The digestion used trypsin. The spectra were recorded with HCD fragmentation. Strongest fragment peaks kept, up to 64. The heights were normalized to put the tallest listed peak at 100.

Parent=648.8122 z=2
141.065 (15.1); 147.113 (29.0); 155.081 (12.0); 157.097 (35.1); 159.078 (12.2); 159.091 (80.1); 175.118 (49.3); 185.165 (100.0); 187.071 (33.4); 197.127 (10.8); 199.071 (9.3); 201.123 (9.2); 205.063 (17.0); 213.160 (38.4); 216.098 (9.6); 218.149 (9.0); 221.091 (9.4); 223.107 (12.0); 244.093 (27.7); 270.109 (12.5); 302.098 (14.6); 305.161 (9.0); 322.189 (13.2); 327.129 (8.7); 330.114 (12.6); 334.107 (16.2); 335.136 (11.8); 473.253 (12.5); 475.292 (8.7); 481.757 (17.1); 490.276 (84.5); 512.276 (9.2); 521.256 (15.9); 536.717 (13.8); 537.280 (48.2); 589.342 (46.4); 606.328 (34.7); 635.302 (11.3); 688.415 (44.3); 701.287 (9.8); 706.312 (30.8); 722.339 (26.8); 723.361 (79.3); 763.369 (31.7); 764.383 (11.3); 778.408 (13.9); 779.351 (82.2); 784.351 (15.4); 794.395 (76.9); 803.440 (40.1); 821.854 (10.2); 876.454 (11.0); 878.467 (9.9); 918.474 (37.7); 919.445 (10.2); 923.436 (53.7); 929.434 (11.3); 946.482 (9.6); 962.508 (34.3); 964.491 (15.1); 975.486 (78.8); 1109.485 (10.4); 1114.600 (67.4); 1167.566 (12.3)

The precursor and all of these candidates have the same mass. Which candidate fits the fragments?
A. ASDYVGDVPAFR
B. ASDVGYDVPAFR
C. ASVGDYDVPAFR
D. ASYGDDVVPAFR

Selected: D, ASYGDDVVPAFR.

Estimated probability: 0.99
Ions assigned:
ion	m/z
b2-H2O	141.065
b2	159.078
y1	175.118
y2-NH3	305.161
y2	322.189
y4-NH3	473.253
y4	490.276
y5	589.342
y6	688.415
y7	803.440
y8	918.474
y9	975.486